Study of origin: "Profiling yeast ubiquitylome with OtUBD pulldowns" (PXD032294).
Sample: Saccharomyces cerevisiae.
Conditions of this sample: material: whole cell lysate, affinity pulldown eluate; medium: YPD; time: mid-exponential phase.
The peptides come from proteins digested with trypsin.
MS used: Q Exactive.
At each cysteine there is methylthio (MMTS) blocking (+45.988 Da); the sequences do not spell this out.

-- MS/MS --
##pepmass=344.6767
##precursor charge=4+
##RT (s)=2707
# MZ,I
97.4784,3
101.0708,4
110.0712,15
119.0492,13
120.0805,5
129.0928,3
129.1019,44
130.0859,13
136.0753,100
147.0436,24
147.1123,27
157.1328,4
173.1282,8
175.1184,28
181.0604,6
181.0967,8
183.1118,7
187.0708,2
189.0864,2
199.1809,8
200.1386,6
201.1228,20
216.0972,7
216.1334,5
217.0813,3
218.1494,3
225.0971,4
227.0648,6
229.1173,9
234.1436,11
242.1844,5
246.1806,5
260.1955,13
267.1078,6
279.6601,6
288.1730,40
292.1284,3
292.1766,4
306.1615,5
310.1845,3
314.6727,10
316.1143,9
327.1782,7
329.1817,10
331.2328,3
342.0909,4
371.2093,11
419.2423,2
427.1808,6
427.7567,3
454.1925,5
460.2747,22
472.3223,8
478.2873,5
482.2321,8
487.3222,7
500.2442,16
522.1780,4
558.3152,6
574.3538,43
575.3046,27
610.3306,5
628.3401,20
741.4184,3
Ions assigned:
147.1123  y1
234.1436  y2
500.2442  y4
628.3401  y5
314.6727  y5^2+
741.4184  y6
427.7567  y7^2+
292.1284  b2
522.1780  b4
129.1019  y1-H2O
130.0859  y1-NH3
216.1334  y2-H2O
482.2321  y4-H2O
610.3306  y5-H2O
306.1615  y5-NH3^2+
419.2423  y7-NH3^2+
101.0708  Q immonium
110.0712  H immonium
136.0753  Y immonium
Call: YQDDLIKEHSK (high, 99%)
Elemental formula: C60H94N16O21
Precursor mass error: -0.2 ppm
Explained intensity: 41%
Cleavages seen: 7 of 10
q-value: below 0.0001
Source protein: Hsp90 co-chaperone HCH1 (HCH1, P53834)
Taxon: Saccharomyces cerevisiae
Neutral mass: 1374.678 Da
Stretches of unproven order: Y1-Q2, E8-H9